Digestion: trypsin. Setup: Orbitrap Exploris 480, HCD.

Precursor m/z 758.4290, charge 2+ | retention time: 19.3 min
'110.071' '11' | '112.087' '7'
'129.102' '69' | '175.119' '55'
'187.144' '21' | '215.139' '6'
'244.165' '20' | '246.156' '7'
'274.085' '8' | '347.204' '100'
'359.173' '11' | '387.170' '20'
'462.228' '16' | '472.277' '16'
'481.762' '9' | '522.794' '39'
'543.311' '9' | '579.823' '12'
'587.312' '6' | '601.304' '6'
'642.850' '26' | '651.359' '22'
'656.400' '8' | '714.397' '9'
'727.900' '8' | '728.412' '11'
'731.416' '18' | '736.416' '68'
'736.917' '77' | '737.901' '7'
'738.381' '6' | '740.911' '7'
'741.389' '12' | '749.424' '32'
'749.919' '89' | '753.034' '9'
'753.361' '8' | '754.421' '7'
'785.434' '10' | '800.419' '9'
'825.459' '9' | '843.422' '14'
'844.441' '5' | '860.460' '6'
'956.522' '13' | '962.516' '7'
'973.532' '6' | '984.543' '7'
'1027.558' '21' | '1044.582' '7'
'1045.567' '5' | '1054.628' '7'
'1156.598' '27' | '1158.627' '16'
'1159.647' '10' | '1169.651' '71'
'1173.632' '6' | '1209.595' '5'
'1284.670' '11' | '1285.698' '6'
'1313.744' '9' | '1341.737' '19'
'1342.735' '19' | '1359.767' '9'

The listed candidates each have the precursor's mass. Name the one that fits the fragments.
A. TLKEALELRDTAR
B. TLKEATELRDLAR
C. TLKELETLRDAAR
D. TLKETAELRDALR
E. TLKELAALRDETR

Option A.

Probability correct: 0.99
Assigned peaks:
y1	175.119
y2	246.156
y3	347.204
y4	462.228
y6	731.416
y7	860.460
y8	973.532
y9	1044.582
y9(2+)	522.794
y10	1173.632
y10(2+)	587.312
y11(2+)	651.359
b2	215.139
b4	472.277
b5	543.311
b6	656.400
b7	785.434
b9	1054.628
b10	1169.651
b12	1341.737
y5-NH3	601.304
y6-NH3	714.397
y7-NH3	843.422
y8-NH3	956.522
y9-NH3	1027.558
y10-NH3	1156.598
y11-NH3(2+)	642.850
a2	187.144
a12	1313.744
p-H2O(2+)	749.424
p-NH3(2+)	749.919
Imm-R-NH3	112.087
b12 13C	1342.735